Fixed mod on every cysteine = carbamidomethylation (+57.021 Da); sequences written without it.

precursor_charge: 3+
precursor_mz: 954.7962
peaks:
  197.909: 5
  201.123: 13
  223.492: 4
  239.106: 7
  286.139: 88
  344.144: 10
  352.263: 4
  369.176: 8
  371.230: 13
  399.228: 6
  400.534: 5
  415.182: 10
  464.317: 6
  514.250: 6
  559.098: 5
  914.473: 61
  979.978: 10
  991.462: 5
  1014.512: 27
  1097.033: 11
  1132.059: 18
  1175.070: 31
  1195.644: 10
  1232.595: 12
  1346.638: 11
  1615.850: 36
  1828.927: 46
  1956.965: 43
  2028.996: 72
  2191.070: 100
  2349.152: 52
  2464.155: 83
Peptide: VADLDSAYAEPDYTRPMALGFGLAYR (confidence 90%)
Chemical formula: C129H192N32O40S
From protein: Putative amidophosphoribosyltransferase (NVIE_0759, A0A060HP51)
Residues: 267-292
Protein's organism: Nitrososphaera viennensis
Neutral mass: 2861.367 Da
Order not fixed by the main ion series: V1-A2, S6-A7, P11-D12, Y13-R15, P16-R26
Peak assignments:
m/z 286.139: b3
m/z 344.144: internal-DLD
m/z 371.230: a4
m/z 399.228: b4
m/z 415.182: internal-ADLD
m/z 514.250: b5
m/z 914.473: y16^2
m/z 1014.512: y18^2
m/z 1175.070: y21^2
m/z 1195.644: y11
m/z 1232.595: y22^2
m/z 1346.638: y24^2
m/z 1615.850: y14
m/z 1956.965: y17
m/z 2191.070: y19
m/z 2349.152: y21
m/z 2464.155: y22

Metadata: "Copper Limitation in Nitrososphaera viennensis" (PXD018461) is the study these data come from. Origin (species): Nitrososphaera viennensis EN76. Sample conditions: strain: EN76; material: cells; treatment: copper limitation (TETA chelator); time: 13 days; extract: TRIzol protein extract. Digestion enzyme: trypsin. MS/MS acquired on Q Exactive Plus. The peak lists were processed by MaxQuant, which moves fragments of known charge to their 1+ m/z.